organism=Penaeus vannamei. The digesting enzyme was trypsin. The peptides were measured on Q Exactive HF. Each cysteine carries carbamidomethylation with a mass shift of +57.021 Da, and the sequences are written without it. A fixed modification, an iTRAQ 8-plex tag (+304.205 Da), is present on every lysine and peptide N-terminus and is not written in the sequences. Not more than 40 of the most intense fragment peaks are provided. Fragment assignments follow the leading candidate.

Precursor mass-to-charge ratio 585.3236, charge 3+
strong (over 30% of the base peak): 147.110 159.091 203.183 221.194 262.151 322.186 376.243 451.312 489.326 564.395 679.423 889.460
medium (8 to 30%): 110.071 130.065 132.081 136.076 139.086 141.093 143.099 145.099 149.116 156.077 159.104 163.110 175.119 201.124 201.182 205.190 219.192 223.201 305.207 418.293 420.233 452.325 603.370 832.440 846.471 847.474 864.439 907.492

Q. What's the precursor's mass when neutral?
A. (m/z − 1.00728) × 3 = 1752.949 Da.

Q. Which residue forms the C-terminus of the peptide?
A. The residue is lysine (K).

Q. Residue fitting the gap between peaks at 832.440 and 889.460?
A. The gap is 57.020, which matches glycine (G), residue mass 57.021.

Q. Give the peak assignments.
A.
- Imm-W, 159.091
- whole tag, 305.207
- b_1+, 376.243
- y_1+, 451.312
- b_2+, 489.326
- y_2+, 564.395
- b_3+, 603.370
- y_3+, 679.423
- b_5+, 832.440
- y_4-H2O+, 847.474
- b_6+, 889.460

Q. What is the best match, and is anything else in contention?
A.
- AINNDGWDLK 0.99